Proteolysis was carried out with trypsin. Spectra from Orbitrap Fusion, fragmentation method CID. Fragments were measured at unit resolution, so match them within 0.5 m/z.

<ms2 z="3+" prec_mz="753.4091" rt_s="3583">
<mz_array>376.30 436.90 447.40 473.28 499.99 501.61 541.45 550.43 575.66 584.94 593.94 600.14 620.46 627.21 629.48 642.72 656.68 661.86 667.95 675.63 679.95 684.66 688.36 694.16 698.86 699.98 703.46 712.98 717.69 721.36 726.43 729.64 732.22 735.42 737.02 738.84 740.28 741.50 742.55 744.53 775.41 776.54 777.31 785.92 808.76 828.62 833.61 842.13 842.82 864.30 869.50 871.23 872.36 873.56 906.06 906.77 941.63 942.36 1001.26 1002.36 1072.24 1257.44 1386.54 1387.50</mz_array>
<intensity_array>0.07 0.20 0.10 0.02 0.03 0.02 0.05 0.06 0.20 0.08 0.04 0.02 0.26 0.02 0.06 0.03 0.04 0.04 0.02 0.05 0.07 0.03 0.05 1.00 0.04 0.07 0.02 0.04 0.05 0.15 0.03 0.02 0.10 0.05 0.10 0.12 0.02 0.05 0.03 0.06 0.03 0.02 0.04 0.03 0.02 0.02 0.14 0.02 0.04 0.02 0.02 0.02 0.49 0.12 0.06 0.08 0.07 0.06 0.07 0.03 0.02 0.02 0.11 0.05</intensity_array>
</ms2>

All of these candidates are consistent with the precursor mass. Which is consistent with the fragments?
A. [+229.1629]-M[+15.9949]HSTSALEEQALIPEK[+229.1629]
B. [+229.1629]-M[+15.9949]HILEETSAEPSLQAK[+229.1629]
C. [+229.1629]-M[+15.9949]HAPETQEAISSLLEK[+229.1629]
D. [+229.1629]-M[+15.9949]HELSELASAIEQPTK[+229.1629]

(B)
Matched fragment ions of the b and y series: 6 for A, 25 for B, 4 for C and 5 for D.

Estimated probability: 0.99
Marked peaks: b_10++ (694.16) | y_6+ (872.36) | b_9-H2O++ (620.46) | y_6++ (436.90) | b_13-H2O++ (833.61) | b_10+ (1386.54) | y_2+ (447.40) | y_15++ (941.63) | y_1+ (376.30) | b_9++ (629.48) | b_10+ iso1 (1387.50) | y_4+ (688.36) | b_8++ (593.94) | b_12++ (785.92) | y_5+ (775.41) | b_5+ (869.50) | b_3+ (627.21) | b_9+ (1257.44) | y_5+ iso1 (776.54)